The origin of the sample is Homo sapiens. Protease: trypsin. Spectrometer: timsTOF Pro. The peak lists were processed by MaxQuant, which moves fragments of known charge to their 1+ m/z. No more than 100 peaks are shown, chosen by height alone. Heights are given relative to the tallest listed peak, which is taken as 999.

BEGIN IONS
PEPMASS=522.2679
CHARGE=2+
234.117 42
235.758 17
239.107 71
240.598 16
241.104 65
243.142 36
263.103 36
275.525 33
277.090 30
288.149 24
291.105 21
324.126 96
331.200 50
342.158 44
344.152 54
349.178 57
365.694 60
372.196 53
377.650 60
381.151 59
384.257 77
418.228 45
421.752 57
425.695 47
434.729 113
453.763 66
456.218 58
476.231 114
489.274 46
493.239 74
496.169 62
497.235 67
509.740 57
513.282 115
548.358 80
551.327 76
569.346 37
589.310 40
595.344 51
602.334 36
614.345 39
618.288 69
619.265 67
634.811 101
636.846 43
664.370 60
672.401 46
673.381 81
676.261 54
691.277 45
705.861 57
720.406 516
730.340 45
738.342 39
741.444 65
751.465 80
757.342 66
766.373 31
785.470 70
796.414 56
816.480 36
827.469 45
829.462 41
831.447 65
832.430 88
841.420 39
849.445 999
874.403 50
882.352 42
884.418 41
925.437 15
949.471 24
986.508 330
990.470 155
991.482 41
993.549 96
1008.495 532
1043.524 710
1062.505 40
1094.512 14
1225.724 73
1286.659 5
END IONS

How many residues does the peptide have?
A total of 9 residues.

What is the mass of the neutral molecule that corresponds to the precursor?
1042.521 Da, obtained as 2 × (m/z − 1.00728).

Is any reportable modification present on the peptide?
Modifications to report: none.

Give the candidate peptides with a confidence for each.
{"GHEGDFLIR": "very high, 99%"}

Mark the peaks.
mz,ion
548.36,y4
720.41,y6
849.45,y7
986.51,y8
324.13,b3
381.15,b4
496.17,b5
384.26,y3-NH3
831.45,y7-H2O
832.43,y7-NH3
1043.52,prec
489.27,internal DFLI

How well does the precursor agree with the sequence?
Calculation gives m/z 522.2671, hence an error of +1.6 ppm.